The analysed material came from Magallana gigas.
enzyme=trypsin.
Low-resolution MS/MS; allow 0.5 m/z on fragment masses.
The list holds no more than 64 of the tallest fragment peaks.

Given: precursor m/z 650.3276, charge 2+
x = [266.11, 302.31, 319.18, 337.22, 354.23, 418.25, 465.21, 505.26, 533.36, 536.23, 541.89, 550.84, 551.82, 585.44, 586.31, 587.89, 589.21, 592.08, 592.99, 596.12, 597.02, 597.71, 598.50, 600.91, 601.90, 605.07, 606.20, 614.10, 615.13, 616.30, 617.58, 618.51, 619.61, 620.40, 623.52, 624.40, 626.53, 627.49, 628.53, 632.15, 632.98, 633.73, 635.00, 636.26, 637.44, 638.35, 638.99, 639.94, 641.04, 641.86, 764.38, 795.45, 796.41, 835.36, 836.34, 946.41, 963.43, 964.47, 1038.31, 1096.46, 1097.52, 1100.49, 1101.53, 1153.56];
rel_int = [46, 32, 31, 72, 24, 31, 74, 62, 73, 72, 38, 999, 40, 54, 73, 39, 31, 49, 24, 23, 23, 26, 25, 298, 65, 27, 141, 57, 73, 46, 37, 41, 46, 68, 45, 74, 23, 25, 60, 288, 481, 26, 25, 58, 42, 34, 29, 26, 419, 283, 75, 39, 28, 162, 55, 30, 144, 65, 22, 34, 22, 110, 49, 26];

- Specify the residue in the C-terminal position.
  K, lysine.

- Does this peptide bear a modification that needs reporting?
  No, nothing to report.

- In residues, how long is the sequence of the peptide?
  It has 12 residues.

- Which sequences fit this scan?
  1. AQHQAQMSTLGK - 0.99

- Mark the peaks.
  418.25 -> y4 | 505.26 -> y5 | 764.38 -> y7 | 835.36 -> y8 | 963.43 -> y9 | 1100.49 -> y10 | 550.84 -> y10(2+) | 337.22 -> b3 | 465.21 -> b4 | 536.23 -> b5 | 795.45 -> b7 | 1096.46 -> b10 | 1153.56 -> b11 | 946.41 -> y9-NH3 | 606.20 -> y11-H2O(2+) or y11-NH3(2+) | 641.04 -> parent-H2O(2+) | 836.34 -> y8+i | 964.47 -> y9+i | 1097.52 -> b10+i | 1101.53 -> y10+i

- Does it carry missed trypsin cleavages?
  Zero missed sites.